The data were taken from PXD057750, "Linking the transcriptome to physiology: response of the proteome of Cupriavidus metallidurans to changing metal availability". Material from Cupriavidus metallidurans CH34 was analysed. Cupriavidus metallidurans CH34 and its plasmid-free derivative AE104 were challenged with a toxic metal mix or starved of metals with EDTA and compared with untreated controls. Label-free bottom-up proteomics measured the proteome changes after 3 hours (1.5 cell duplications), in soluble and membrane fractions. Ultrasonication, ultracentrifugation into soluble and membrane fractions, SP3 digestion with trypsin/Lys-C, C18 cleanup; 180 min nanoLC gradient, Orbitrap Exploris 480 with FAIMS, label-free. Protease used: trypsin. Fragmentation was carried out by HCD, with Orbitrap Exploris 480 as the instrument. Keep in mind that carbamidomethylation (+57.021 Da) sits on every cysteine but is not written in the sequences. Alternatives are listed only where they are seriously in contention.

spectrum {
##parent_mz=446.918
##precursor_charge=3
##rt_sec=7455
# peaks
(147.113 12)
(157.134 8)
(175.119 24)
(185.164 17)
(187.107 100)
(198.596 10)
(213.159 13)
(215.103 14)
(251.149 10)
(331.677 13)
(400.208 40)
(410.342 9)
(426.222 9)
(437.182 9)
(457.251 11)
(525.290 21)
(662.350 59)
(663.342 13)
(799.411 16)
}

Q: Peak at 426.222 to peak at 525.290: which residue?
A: It works out to 99.068, which fits valine (V) (residue mass 99.068).

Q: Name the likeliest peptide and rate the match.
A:
1. DVLVLHHVNHR (confidence 0.99)

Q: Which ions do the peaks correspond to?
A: 175.119 -> y(1), 185.164 -> internal VL-CO, 187.107 -> a(2), 213.159 -> internal VL, 215.103 -> b(2), 251.149 -> internal LH, 331.677 -> y(5)²⁺, 400.208 -> y(6)²⁺, 426.222 -> y(3), 525.290 -> y(4), 662.350 -> y(5), 799.411 -> y(6)

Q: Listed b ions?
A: b2.